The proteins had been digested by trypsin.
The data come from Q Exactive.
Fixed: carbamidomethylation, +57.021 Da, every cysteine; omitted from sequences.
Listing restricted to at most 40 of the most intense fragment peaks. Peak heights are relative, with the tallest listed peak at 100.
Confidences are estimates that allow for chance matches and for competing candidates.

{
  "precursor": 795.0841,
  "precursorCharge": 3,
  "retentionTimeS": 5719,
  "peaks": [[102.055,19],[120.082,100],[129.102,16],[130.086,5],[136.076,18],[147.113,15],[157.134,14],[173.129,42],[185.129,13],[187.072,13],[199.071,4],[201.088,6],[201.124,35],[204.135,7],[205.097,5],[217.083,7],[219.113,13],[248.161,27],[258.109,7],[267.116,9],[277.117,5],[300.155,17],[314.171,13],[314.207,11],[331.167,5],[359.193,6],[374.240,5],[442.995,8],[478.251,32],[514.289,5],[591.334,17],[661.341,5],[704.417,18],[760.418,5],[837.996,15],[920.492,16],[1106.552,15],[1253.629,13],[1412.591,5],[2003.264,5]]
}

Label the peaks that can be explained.
- y1, 147.113
- y2, 248.161
- y4, 478.251
- y5, 591.334
- y6, 704.417
- y8, 920.492
- y10, 1106.552
- y11, 1253.629
- b2, 201.124
- b3, 314.207
- b5, 514.289
- b7, 760.418
- y1-18, 129.102
- y1-17, 130.086
- y3-18, 359.193
- a2, 173.129
- internal-LA-28, 157.134
- internal-LA, 185.129
- internal-GE, 187.072
- internal-ES-18, 199.071
- internal-AE, 201.088
- internal-FG, 205.097
- internal-ES, 217.083
- internal-AGE, 258.109
- internal-EF, 277.117
- internal-GEI, 300.155
- internal-LAE, 314.171
- imm(E), 102.055
- imm(F), 120.082

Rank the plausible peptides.
* SLLAEFVAGEIFGESELLTETK: 0.99

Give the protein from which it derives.
diguanylate cyclase (FUT82_03090, A0AAE6M832, Treponema phagedenis), residues 71 to 92; the same sequence is also encoded elsewhere (other genes: 1).

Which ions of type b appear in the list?
b2, b3, b5 and b7.

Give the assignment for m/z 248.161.
Assignment for m/z 248.161: y2, i.e. the last 2 residues (TK), charge 1+.

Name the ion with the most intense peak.
Ion: imm(F). m/z: 120.082. Corresponds to the immonium ion of phenylalanine.